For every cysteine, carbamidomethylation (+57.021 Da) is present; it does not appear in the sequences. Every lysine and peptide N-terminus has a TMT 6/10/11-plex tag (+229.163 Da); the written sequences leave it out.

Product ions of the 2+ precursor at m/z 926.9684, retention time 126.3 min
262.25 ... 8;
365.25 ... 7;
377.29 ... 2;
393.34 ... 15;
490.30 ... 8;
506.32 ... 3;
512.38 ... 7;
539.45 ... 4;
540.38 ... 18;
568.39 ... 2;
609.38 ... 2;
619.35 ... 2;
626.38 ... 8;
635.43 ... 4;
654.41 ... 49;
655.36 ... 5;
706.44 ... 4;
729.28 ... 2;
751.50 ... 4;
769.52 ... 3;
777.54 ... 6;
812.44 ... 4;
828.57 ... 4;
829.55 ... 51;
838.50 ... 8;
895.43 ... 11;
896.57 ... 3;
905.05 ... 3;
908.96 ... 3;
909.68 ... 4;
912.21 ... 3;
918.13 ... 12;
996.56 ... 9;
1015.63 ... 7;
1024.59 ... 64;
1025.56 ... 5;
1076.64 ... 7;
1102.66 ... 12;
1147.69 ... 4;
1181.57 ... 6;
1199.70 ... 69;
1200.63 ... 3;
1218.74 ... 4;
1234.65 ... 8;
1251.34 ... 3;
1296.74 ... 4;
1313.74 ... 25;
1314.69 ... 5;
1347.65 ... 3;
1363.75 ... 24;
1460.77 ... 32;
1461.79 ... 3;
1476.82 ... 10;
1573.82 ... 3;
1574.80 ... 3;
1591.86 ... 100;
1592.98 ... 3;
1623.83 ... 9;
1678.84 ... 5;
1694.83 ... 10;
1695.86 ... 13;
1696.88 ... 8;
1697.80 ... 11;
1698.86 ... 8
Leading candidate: YFNPSGEPLELDSR 0.99
Modifications: only the fixed ones
Mass error: +0.9 ppm
Matched intensity: 83%
Protein: Cyclin-Q (CCNQ, Q8N1B3)
Protein positions: 100-113
Species: Homo sapiens
Precursor neutral mass: 1851.922 Da
Labelled peaks: b12 = 1591.86, y11 = 1199.70, b7 = 1024.59, y7 = 829.55, b3 = 654.41, y13 = 1460.77, y12 = 1313.74, b10 = 1363.75, b2 = 540.38, b1 = 393.34, precursor-18^2+ = 918.13, y10 = 1102.66, b6 = 895.43, b11 = 1476.82, a7 = 996.56, b5 = 838.50, b9 = 1234.65, a3 = 626.38, y2 = 262.25, y4 = 490.30, y9 = 1015.63, a2 = 512.38, a1 = 365.25, y11-18 = 1181.57, y12 isotope = 1314.69, b13 = 1678.84, b3 isotope = 655.36, b7 isotope = 1025.56, b4 = 751.50, y12-17 = 1296.74, y7-17 = 812.44, b12 isotope = 1592.98, b12-18 = 1573.82, y11 isotope = 1200.63, b6 isotope = 896.57, y13 isotope = 1461.79, y5 = 619.35, y3 = 377.29

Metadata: Origin (species): Homo sapiens. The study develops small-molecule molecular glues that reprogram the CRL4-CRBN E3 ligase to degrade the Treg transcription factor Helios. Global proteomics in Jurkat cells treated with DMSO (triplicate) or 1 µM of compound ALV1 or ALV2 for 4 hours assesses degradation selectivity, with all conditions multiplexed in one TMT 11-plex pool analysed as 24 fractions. Experimental condition: run type: fraction series; strain: Jurkat; material: cells; health: T-cell acute lymphoblastic leukemia cell line; time: 4 hours; tmt channels: vehicle (DMSO) x3, ALV1 1 µM, ALV2 1 µM; fraction: 21. The sample was digested using trypsin. The spectra come from Orbitrap Fusion Lumos, and fragmentation was by CID. Expect fragment mass errors of up to 0.5 m/z.